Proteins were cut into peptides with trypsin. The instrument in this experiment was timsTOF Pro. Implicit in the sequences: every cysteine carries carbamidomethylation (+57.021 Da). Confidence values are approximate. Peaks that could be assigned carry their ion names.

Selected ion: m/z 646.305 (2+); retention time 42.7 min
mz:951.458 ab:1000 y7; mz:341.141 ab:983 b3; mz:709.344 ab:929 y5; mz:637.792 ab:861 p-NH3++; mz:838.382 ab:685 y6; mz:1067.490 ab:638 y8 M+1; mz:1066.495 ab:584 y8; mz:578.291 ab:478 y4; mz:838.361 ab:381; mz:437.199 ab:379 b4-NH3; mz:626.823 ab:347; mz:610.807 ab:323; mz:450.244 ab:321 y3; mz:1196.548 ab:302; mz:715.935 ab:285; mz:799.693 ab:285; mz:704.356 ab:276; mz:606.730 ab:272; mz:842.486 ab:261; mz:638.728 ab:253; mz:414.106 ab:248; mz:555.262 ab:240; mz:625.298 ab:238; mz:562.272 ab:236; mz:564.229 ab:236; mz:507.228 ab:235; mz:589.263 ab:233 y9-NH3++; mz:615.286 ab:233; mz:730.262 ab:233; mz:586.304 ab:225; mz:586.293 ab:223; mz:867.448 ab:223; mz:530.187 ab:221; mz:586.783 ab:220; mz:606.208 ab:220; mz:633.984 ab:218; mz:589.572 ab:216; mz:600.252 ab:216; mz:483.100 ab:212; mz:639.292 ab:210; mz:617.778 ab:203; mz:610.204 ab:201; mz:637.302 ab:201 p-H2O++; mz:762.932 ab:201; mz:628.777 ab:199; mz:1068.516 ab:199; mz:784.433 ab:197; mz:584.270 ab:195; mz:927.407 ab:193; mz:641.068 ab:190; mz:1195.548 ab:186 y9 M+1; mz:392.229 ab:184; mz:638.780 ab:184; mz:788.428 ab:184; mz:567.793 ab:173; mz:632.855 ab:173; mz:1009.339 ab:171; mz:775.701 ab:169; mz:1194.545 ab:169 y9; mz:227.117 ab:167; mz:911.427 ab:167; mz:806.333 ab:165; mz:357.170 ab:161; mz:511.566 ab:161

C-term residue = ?
R, that is, arginine.

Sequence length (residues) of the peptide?
Its length is 10 residues.

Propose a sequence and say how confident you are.
  PQDLEMQFQR	very high

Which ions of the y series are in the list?
y3, y4, y5, y6, y7, y8 and y9.

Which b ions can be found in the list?
b3.

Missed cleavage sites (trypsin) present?
No, none.